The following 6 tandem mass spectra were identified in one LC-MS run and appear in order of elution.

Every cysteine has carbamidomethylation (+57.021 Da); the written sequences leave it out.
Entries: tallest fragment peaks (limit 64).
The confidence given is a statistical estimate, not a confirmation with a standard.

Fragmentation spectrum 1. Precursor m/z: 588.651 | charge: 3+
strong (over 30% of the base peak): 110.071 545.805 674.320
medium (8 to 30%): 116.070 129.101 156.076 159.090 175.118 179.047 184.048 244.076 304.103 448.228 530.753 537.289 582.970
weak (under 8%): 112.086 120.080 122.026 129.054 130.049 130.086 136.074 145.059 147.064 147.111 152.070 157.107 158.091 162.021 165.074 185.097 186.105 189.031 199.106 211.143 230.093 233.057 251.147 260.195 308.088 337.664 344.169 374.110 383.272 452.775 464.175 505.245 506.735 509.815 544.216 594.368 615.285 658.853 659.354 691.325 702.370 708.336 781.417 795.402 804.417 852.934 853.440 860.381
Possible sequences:
1. RLLPGGPGRADPESWR	almost certain, 99%
PTMs: none | Theoretical neutral mass: 1762.9227 Da | Precursor neutral mass: 1762.931 Da
Peak identities: y1 (175.118) | y3 (448.228) | y5 (674.320) | y5(2+) (337.664) | y7 (860.381) | y13(2+) (691.325) | y15(2+) (804.417) | b3 (383.272) | b6 (594.368) | b9(2+) (452.775) | b11(2+) (545.805) | b13(2+) (658.853) | b14(2+) (702.370) | b15(2+) (795.402) | y1-H2O (157.107) | y1-NH3 (158.091) | y2-NH3 (344.169) | b11-NH3(2+) (537.289) | parent-NH3(3+) (582.970) | internal LP (211.143) | immonium R-NH3 (112.086) | immonium W (159.090) | b13(2+) isotope (659.354)

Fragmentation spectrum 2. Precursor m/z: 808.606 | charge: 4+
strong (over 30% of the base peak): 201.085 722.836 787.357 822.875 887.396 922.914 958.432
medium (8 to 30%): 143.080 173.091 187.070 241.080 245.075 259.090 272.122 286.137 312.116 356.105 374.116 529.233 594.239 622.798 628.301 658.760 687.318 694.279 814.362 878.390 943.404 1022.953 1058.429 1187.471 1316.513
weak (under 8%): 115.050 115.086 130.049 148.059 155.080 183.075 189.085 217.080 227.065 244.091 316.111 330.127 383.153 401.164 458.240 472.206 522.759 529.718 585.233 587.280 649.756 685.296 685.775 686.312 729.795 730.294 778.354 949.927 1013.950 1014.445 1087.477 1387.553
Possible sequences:
1. GGEERVGEEDEEAAEAEAEAEEAERARQNA	almost certain, 99%
PTMs: none | Theoretical neutral mass: 3230.3832 Da | Precursor neutral mass: 3230.395 Da
Peak identities: y8(2+) (458.240) | y9(2+) (522.759) | y10(2+) (587.280) | y11(2+) (622.798) | y12(2+) (687.318) | y13(2+) (722.836) | y14(2+) (787.357) | y15(2+) (822.875) | y16(2+) (887.396) | y17(2+) (922.914) | y18(2+) (958.432) | y19(2+) (1022.953) | y20(2+) (1087.477) | b2 (115.050) | b3 (244.091) | b5 (529.233) | b6 (628.301) | b8 (814.362) | b9 (943.404) | b9(2+) (472.206) | b10 (1058.429) | b10(2+) (529.718) | b11 (1187.471) | b11(2+) (594.239) | b12 (1316.513) | b12(2+) (658.760) | b13 (1387.553) | b13(2+) (694.279) | b14(2+) (729.795) | y2-NH3 (187.070) | y14-H2O(2+) (778.354) | y16-H2O(2+) (878.390) | y18-NH3(2+) (949.927) | y19-H2O(2+) (1013.950) | y19-NH3(2+) (1014.445) | b11-H2O(2+) (585.233) | b12-H2O(2+) (649.756) | internal AA-CO (115.086) | internal AA (143.080) | internal EA-CO (173.091) | internal EA-H2O (183.075) | internal EA (201.085) | internal ED-CO (217.080) | internal ED-H2O (227.065) | internal EE-H2O (241.080) | internal ED (245.075) | internal EE (259.090) | internal EAA (272.122) | internal VGE (286.137) | internal EEA-H2O (312.116) | internal GEE (316.111) | internal EEA (330.127) | internal EED-H2O (356.105) | internal EED (374.116) | internal EEAA (401.164) | b14(2+) isotope (730.294)

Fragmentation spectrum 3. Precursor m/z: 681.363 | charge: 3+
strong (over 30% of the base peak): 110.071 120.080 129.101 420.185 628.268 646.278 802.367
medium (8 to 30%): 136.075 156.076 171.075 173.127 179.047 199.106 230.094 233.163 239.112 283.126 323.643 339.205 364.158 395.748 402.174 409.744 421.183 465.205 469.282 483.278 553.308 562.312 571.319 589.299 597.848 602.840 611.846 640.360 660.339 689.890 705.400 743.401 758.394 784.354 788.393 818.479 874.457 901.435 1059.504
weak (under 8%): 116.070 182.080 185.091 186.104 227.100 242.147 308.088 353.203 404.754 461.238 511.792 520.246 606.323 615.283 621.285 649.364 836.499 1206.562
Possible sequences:
1. ETKKHVLFGTVGVPEHTY	almost certain, 99%
PTMs: none | Theoretical neutral mass: 2041.0633 Da | Precursor neutral mass: 2041.067 Da
Peak identities: y1 (182.080) | y2 (283.126) | y3 (420.185) | y5 (646.278) | y5(2+) (323.643) | y7 (802.367) | y8 (901.435) | y10 (1059.504) | y11 (1206.562) | b7 (836.499) | b10(2+) (571.319) | b12(2+) (649.364) | y3-H2O (402.174) | y5-H2O (628.268) | y7-H2O (784.354) | b6-H2O (705.400) | b6-H2O(2+) (353.203) | b7-H2O (818.479) | b7-H2O(2+) (409.744) | b8-H2O(2+) (483.278) | b9-H2O(2+) (511.792) | b10-H2O(2+) (562.312) | b11-H2O(2+) (611.846) | b12-H2O(2+) (640.360) | b13-H2O(2+) (689.890) | internal PE-CO (199.106) | internal PE (227.100) | internal HT (239.112) | internal PEH (364.158) | internal PEHT (465.205) | immonium H (110.071) | immonium F (120.080) | immonium Y (136.075)

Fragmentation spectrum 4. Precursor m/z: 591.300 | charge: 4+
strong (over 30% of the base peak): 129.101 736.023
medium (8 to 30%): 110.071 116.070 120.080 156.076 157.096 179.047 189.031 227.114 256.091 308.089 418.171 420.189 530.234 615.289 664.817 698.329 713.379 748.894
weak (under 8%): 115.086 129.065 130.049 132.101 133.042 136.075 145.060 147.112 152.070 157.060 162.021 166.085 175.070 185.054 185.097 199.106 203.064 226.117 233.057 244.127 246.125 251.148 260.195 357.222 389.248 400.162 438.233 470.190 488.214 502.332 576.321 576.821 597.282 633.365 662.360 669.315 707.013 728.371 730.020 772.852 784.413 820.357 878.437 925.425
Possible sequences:
1. GVSLRPIGASCRDDSECITRL	highly likely, 90%
PTMs: only the fixed ones | Theoretical neutral mass: 2361.1529 Da | Precursor neutral mass: 2361.171 Da
Peak identities: y1 (132.101) | y3 (389.248) | y4 (502.332) | y5 (662.360) | y7 (878.437) | y14(2+) (820.357) | y16(2+) (925.425) | y17(3+) (669.315) | y18(3+) (707.013) | y19(3+) (736.023) | b2 (157.096) | b3 (244.127) | b3-H2O (226.117) | a2 (129.101) | internal SLR (357.222) | immonium C(cam) (133.042)

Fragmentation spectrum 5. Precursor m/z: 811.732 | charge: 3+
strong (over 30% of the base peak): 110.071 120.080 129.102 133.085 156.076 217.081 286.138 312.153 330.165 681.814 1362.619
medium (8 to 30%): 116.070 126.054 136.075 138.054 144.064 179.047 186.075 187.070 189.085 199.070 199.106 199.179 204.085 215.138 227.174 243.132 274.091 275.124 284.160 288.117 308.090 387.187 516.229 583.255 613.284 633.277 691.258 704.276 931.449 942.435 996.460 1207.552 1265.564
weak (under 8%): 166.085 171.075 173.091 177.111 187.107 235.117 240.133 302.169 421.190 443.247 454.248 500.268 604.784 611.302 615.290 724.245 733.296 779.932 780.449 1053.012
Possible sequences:
1. DTILETGEVIPPMKEFPDQHH	highly likely, 90%
PTMs: none | Theoretical neutral mass: 2432.1682 Da | Precursor neutral mass: 2432.174 Da
Peak identities: y1 (156.076) | y3 (421.190) | y5 (633.277) | y10 (1265.564) | y11 (1362.619) | y11(2+) (681.814) | y16(2+) (931.449) | b2 (217.081) | b3 (330.165) | b4 (443.247) | y2-H2O (275.124) | b2-H2O (199.070) | b3-H2O (312.153) | a2 (189.085) | a3 (302.169) | internal GE (187.070) | internal IL-CO (199.179) | internal TI (215.138) | internal IL (227.174) | internal LE (243.132) | internal GEV (286.138) | internal ETG (288.117) | internal TGEV (387.187) | internal PPMK (454.248) | immonium H (110.071) | immonium F (120.080)

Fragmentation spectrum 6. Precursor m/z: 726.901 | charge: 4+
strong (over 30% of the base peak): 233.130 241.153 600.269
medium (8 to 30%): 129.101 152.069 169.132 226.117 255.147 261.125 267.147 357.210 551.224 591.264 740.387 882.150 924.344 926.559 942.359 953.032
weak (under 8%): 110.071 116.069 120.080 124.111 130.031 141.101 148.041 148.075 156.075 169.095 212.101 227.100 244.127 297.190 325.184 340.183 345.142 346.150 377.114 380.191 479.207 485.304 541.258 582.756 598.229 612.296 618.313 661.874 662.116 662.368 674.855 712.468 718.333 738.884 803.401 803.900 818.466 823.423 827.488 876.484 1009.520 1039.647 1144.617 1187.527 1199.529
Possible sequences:
1. M[Oxidation]IPGGLSEAKPATPEIQEIVDKVKPQL	highly likely, 90%
PTMs: oxidation on M1 | Theoretical neutral mass: 2903.5678 Da | Precursor neutral mass: 2903.575 Da
Peak identities: y3 (357.210) | y4 (485.304) | y6 (712.468) | y7 (827.488) | y8 (926.559) | y9 (1039.647) | y14(2+) (818.466) | y17(2+) (953.032) | y25(3+) (882.150) | b2 (261.125) | y3-NH3 (340.183) | a2 (233.130) | internal PGG (212.101) | internal AKP (297.190) | internal IPGG (325.184) | internal PGGLSE (541.258)

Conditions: The biological source of the sample is Homo sapiens. Experimental condition: material: urine; clinical group: healthy; extract: endogenous peptide fraction (ultrafiltrate); fraction: fraction 7-9; method: LC-MS/MS, Q Exactive. Precursor fragmentation: HCD.